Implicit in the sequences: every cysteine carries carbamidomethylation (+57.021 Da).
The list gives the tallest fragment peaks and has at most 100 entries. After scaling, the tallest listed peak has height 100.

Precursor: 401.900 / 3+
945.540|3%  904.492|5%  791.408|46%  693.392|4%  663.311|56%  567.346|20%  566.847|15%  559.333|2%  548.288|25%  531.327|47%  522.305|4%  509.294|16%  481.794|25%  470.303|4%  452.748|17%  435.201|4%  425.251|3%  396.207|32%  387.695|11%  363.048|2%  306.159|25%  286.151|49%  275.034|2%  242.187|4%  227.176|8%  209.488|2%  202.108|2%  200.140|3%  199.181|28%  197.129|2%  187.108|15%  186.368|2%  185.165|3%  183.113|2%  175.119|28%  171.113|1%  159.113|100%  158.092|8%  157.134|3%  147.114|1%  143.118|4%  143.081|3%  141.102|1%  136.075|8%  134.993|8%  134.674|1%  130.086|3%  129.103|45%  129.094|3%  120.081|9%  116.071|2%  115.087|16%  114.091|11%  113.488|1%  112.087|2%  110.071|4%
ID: SVLLKDLEMR
Conf.: 90%
Molecular formula: C52H94N14O16S | Theoretical neutral mass: 1202.6693 Da | Share of listed intensity explained: 57% | From protein: COP9 signalosome complex subunit 7b (COPS7B, Q9H9Q2) | Position in protein: 114-123 | Order not shown by the fragments: S1-V2
Identified fragments:
* 175.119 = y1
* 306.159 = y2
* 435.201 = y3
* 548.288 = y4
* 663.311 = y5
* 791.408 = y6
* 396.207 = y6++
* 904.492 = y7
* 452.748 = y7++
* 509.294 = y8++
* 187.108 = b2
* 158.092 = y1-NH3
* 387.695 = y6-NH3++
* 159.113 = a2
* 199.181 = LL-CO internal
* 227.176 = LL internal
* 242.187 = LK internal
* 112.087 = imm R-NH3

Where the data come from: Material from Homo sapiens was analysed. Fragmentation mode: HCD.